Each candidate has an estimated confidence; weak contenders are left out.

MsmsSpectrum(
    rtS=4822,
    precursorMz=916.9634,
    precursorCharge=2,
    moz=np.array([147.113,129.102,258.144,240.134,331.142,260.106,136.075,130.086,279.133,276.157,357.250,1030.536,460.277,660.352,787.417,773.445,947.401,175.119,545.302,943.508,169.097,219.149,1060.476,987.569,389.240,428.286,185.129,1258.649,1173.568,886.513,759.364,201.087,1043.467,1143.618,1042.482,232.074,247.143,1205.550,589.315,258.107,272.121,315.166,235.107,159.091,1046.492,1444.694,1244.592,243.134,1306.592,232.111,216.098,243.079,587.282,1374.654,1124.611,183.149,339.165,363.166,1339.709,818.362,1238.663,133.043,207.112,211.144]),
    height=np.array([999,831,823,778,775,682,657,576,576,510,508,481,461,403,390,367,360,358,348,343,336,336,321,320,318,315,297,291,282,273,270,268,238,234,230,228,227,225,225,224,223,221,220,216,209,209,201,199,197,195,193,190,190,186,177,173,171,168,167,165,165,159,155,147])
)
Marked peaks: 147.11 = y(1) +K, 276.16 = y(2) +E, 389.24 = y(3) +L, 460.28 = y(4) +A, 589.32 = y(5) +E, 660.35 = y(6) +A, 773.45 = y(7) +L, 886.51 = y(8) +I, 987.57 = y(9) +T, 1124.61 = y(10) +H, 1238.66 = y(11) +N, 1339.71 = y(12) +T, 787.42 = y(14)++ +AY, 260.11 = b(2) +VC(+57.02), 331.14 = b(3) +A, 947.40 = b(8), 1060.48 = b(9) +I, 1173.57 = b(10) +L, 587.28 = b(10)++, 1244.59 = b(11) +A, 1444.69 = b(13) +EA, 129.10 = y(1)-H2O, 130.09 = y(1)-NH3, 258.14 = y(2)-H2O, 1042.48 = b(9)-H2O, 1043.47 = b(9)-NH3, 232.11 = a(2), 185.13 = LA internal, 201.09 = AE internal, 207.11 = AY-CO internal, 216.10 = TN internal, 232.07 = C(+57.02)A internal, 235.11 = AY internal, 243.13 = LE internal, 272.12 = AEA internal, 133.04 = Imm-C(cam), 136.08 = Imm-Y
Match: VC(+57.02)AYTNHTILAEALEK [secure, 99%]
Formula: C80H129N21O26S | Explained intensity: 63% | Precursor neutral mass: 1831.912 Da | Order not shown by the fragments: V1-C2

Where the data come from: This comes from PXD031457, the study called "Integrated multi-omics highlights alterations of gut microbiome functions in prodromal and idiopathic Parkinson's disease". Multi-omics study (metagenomics, metatranscriptomics, metabolomics and metaproteomics) of fecal microbiomes from people with Parkinson's disease, people with idiopathic REM sleep behaviour disorder (a prodrome of Parkinson's disease) and healthy controls. These runs are label-free metaproteomics of stool samples, aimed at functional differences of the gut microbiome between the groups. Fecal proteins reduced (DTT), alkylated (iodoacetamide), SP3 bead clean-up, trypsin digestion, two peptide elution fractions; nanoLC on Acclaim PepMap C18 coupled via TriVersa NanoMate to Q Exactive HF, full MS 350-1550 m/z at 120,000 resolution, label-free. Sample conditions: organism: human gut metagenome; material: feces. Proteins were proteolysed with trypsin. Instrument | Q Exactive HF.